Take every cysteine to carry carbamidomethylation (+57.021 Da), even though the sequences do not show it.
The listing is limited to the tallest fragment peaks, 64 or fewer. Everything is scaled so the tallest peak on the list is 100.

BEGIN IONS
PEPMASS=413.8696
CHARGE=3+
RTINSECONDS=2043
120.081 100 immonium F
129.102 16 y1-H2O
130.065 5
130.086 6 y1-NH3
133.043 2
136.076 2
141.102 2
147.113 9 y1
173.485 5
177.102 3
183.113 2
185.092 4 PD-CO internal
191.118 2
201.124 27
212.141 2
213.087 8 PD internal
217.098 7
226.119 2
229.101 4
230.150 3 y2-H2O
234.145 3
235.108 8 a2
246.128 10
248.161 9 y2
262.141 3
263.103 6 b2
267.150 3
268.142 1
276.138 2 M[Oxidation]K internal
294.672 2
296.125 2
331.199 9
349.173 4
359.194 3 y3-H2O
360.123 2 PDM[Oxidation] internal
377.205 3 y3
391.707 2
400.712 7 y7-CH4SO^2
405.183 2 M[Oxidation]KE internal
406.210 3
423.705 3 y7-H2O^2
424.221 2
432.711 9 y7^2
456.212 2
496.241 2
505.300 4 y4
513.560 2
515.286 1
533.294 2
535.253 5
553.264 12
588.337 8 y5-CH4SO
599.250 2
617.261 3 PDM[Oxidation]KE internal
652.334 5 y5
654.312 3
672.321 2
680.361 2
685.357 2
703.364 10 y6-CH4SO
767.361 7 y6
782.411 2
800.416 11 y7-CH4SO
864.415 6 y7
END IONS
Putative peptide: FDLPDM[Oxidation]KETK
Reliability: almost certain, 99%
Theoretical neutral mass: 1238.5853 Da
Error: +1.4 ppm
Matched intensity: 63%
Backbone bonds with an ion: 8 of 9
Organism: Homo sapiens
Stretches of unproven order: F1-D2

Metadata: This sample is of Homo sapiens origin. Conditions of this sample: strain: HEK293 (PKR suppressed); material: cells; time: 48 h after transfection; extract: GFP-Trap pull-down, tryptic digest. The peptides result from digestion with trypsin. The experiment used Orbitrap Fusion as its mass spectrometer.